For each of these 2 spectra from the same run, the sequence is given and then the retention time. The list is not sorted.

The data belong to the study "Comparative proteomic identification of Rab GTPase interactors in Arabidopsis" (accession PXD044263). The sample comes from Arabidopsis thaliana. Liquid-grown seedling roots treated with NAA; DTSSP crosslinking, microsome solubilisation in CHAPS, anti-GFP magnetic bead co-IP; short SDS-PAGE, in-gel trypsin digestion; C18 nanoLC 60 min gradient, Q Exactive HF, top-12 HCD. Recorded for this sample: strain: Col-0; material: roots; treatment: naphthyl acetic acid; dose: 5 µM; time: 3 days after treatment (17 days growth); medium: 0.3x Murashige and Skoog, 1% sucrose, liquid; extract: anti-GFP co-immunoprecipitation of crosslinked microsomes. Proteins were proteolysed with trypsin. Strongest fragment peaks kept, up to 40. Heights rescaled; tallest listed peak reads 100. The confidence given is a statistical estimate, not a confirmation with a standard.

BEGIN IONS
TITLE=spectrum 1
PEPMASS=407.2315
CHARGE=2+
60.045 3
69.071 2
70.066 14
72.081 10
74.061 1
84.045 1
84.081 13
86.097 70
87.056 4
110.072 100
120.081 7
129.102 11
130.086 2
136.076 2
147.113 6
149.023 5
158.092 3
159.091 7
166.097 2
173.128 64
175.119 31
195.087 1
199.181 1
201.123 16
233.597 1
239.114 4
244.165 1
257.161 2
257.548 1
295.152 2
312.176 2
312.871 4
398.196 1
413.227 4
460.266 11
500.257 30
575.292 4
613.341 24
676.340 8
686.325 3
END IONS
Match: SLISTHR, confident, 99%
Assignments: 60.045 -> a1, 74.061 -> immonium T, 86.097 -> immonium L/I, 110.072 -> immonium H, 158.092 -> y1-NH3, 173.128 -> a2, 175.119 -> y1, 201.123 -> b2, 239.114 -> internal-TH, 295.152 -> y2-NH3, 312.176 -> y2, 413.227 -> y3, 500.257 -> y4, 613.341 -> y5
RT: 23.9 min

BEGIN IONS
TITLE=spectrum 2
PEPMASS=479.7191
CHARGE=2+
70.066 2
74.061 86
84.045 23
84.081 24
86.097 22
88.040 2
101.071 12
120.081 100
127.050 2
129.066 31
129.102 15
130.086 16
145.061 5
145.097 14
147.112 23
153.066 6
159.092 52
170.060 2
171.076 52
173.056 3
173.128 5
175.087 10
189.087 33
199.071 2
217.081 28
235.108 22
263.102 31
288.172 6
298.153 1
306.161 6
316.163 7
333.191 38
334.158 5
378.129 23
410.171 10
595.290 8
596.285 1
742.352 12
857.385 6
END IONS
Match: TDFDFWK, confident, 99%
Assignments: 74.061 -> a1, 84.081 -> immonium K-NH3, 88.040 -> immonium D, 120.081 -> immonium F, 129.102 -> y1-H2O, 130.086 -> y1-NH3, 147.112 -> y1, 159.092 -> immonium W, 189.087 -> a2, 199.071 -> b2-H2O, 217.081 -> b2, 235.108 -> internal-DF-CO, 263.102 -> internal-DF, 316.163 -> y2-NH3, 333.191 -> y2, 378.129 -> internal-DFD, 410.171 -> internal-FDF, 595.290 -> y4, 742.352 -> y5, 857.385 -> y6
RT: 65.2 min